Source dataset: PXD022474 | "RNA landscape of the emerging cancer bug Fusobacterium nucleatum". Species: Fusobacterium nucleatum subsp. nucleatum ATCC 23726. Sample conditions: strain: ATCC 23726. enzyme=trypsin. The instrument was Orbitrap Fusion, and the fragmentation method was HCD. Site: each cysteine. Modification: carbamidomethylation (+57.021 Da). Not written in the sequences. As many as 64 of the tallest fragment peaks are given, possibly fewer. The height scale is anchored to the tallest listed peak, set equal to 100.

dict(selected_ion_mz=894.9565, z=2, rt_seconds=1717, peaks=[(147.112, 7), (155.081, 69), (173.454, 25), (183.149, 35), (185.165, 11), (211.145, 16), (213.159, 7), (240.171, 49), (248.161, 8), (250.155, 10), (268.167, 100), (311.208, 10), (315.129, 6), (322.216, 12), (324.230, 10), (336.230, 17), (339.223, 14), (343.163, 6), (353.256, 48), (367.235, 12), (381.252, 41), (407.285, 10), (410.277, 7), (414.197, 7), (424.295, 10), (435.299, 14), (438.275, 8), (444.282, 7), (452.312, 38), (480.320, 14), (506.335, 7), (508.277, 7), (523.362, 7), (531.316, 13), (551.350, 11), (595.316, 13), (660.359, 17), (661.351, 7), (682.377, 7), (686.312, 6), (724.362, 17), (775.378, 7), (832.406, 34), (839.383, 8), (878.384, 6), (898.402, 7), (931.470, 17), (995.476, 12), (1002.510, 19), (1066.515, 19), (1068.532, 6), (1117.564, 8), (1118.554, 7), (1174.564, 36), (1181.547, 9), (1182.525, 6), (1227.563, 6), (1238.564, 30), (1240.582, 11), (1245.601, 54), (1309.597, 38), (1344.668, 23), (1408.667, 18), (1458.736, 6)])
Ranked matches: {"GPILVAGDAVGDESM[+15.9949]LTK": "very strong"}
Modified residues: oxidation on M15
Monoisotopic mass: 1787.8975 Da
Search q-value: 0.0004
Protein's organism: Fusobacterium nucleatum
Neutral mass: 1787.898 Da
Residues the ladder does not order: G1-P2, V10-G11, M15-L16
Assignments:
* 268.167 = b3
* 155.081 = b2
* 1245.601 = y13-64
* 240.171 = a3
* 353.256 = a4
* 381.252 = b4
* 1309.597 = y13
* 1174.564 = y12-64
* 183.149 = internal-PI-28
* 832.406 = y8-64
* 1238.564 = y12
* 1344.668 = y14-64
* 1002.510 = y10-64
* 1066.515 = y10
* 1408.667 = y14
* 724.362 = y6
* 660.359 = y6-64
* 211.145 = internal-PI
* 480.320 = b5
* 531.316 = y5-64
* 595.316 = y5
* 995.476 = y9
* 551.350 = b6
* 185.165 = internal-LV-28
* 324.230 = internal-PIL
* 250.155 = b3-18
* 1181.547 = y11
* 248.161 = y2
* 839.383 = y7
* 508.277 = y4
* 444.282 = y4-64
* 523.362 = a6
* 147.112 = y1
* 213.159 = internal-LV
* 315.129 = internal-AGDA
* 878.384 = y8-18
* 343.163 = internal-VAGD